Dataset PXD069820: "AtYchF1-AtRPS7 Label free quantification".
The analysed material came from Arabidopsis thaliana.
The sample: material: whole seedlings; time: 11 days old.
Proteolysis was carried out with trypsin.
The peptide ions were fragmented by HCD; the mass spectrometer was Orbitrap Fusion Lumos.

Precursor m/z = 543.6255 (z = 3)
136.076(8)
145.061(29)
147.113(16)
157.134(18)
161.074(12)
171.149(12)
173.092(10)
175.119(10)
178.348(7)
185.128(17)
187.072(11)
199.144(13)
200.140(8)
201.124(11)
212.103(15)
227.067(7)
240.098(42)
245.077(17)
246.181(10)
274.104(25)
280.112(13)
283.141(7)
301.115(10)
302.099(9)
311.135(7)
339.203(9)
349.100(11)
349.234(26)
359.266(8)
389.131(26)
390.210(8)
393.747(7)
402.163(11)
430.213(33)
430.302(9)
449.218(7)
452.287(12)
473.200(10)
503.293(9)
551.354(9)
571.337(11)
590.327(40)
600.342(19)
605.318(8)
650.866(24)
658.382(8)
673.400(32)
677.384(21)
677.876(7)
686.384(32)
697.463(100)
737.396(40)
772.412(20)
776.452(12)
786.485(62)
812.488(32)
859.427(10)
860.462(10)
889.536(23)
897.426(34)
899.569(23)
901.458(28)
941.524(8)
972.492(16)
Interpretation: EQATDNAILEQIRK
Confidence: near certain
Theoretical neutral mass: 1627.8529 Da; Precursor error: +1.1 ppm; Neutral mass: 1627.855 Da
Marked peaks: 147.113 y1+; 200.140 y3-NH3++; 240.098 b2-H2O+; 301.115 int DNA; 311.135 b3-H2O+; 393.747 y6++; 402.163 int ATDN; 600.342 y10++; 650.866 y11++; 673.400 y5+; 677.384 y12-H2O++; 677.876 y12-NH3++; 686.384 y12++; 786.485 y6+; 899.569 y7+
Probable second peptide in the scan: SGEDPGLALVK (2+), giving 145.061 b2+; 246.181 y2+; 274.104 b3+; 359.266 y3+; 389.131 b4+; 430.302 y4+; 697.463 y7+; 812.488 y8+